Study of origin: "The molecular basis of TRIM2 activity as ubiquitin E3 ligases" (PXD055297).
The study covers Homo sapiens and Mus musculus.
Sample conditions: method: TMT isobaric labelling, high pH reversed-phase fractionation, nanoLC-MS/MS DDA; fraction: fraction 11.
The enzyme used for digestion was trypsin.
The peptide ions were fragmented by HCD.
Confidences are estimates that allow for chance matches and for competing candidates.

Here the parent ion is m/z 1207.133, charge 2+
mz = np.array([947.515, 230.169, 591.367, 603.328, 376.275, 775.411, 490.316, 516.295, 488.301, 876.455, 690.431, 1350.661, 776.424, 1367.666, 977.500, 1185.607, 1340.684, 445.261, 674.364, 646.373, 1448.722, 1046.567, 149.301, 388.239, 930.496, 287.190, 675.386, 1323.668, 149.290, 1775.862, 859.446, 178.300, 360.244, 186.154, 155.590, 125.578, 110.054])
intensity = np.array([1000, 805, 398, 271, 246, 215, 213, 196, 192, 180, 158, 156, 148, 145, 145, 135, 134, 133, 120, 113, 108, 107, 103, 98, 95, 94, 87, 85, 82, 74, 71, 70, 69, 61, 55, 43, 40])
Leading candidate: [TMT6plex]-GTGASATTTTTSTVPC[Carbamidomethyl]VTNK[TMT6plex] [0.99]
Modifications: a TMT 6/10/11-plex tag on the N-terminus, carbamidomethylation on C16 and a TMT 6/10/11-plex tag on K20 | Share of listed intensity explained: 77% | Bond coverage: 15 of 19 | Neutral mass: 2412.251 Da | Order taken from the database: T10-T13, P15-C16
Fragment ions: {"y1 +K[TMT6plex]": 376.275, "y2 +N": 490.316, "y3 +T": 591.367, "y4 +V": 690.431, "y6 +PC[Carbamidomethyl]": 947.515, "b1 +[TMT6plex]-G": 287.190, "b2 +T": 388.239, "b3 +G": 445.261, "b4 +A": 516.295, "b5 +S": 603.328, "b6 +A": 674.364, "b7 +T": 775.411, "b8 +T": 876.455, "b9 +T": 977.500, "b13": 1367.666, "y6-NH3": 930.496, "b14-H2O": 1448.722, "a2": 360.244, "a4": 488.301, "a6": 646.373, "whole tag": 230.169}